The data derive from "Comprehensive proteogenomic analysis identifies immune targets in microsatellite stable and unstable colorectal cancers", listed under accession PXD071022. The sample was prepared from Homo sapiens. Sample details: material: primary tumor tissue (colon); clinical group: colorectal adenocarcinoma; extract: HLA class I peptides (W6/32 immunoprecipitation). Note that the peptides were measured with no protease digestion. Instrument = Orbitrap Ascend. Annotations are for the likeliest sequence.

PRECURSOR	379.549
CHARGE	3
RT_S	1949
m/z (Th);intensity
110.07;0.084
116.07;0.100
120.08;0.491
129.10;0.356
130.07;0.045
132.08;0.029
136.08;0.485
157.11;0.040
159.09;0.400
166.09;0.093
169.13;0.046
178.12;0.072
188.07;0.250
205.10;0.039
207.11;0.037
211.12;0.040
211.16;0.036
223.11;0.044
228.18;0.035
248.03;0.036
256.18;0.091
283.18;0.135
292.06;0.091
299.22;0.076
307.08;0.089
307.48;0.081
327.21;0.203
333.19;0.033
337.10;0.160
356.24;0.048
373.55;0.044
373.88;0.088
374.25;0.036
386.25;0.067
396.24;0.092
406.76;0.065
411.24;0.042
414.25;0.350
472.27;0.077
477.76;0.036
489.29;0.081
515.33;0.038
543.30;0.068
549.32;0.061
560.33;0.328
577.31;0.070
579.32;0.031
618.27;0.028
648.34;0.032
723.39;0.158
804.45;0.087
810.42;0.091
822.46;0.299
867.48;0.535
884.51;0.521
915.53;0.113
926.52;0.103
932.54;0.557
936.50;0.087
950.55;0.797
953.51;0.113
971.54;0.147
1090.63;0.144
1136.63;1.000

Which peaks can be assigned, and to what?
120.08 (b2-NH3++) | 136.08 (Imm-Y) | 159.09 (Imm-W) | 205.10 (y1) | 228.18 (a2) | 256.18 (b2) | 299.22 (a3) | 327.21 (b3) | 333.19 (y2) | 356.24 (ARK internal) | 373.55 (precursor-H2O+++) | 373.88 (precursor-NH3+++) | 386.25 (a4) | 396.24 (b4-H2O) | 414.25 (b4) | 489.29 (y3) | 543.30 (y4-NH3) | 549.32 (a5) | 560.33 (y4) | 577.31 (b5) | 723.39 (y5) | 804.45 (b7) | 810.42 (y6) | 932.54 (b8) | 1136.63 (precursor)

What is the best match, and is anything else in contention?
- RVASYARKW: 99%

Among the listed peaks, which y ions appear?
y1, y2, y3, y4, y5 and y6.

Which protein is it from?
Cytochrome P450 4V2 (CYP4V2, Q6ZWL3), residues 36 to 44.

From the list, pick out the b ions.
b2, b3, b4, b5, b7 and b8.

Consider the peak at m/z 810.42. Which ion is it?
That's y6 at m/z 810.42, in other words the last 6 residues (SYARKW), charge 1+.